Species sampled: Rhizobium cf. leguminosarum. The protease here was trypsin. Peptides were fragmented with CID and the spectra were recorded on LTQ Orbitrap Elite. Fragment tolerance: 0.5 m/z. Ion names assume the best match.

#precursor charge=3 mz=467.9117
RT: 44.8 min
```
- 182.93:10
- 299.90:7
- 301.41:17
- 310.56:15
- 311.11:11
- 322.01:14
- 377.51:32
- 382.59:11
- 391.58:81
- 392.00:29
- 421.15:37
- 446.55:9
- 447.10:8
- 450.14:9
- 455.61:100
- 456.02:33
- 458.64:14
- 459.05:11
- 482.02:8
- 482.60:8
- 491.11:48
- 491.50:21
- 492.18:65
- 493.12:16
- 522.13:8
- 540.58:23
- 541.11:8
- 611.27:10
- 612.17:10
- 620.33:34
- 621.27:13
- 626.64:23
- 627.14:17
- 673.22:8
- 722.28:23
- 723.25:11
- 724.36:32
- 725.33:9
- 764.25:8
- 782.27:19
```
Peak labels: {"y2+": 322.01, "y3+": 421.15, "y4+": 492.18, "y5+": 620.33, "y5++": 310.56, "y12++": 673.22, "b8+": 782.27, "b8++": 391.58, "b9++": 455.61, "b10++": 491.11, "b11++": 540.58, "b8-H2O+": 764.25, "b8-H2O++": 382.59, "b10-H2O++": 482.02, "y4+ 13C": 493.12, "y5+ 13C": 621.27}
Peptide matches:
* GGRPDEGLQAVFR | 99%
Chemical formula: C60H96N20O19; Precursor mass error: -2.0 ppm; Bond coverage: 5 of 12; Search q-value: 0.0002; Source protein: DNA-directed RNA polymerase subunit beta (rpoB, A0A7Y2RC30); Position in protein: 48-60; Measured neutral mass: 1400.713 Da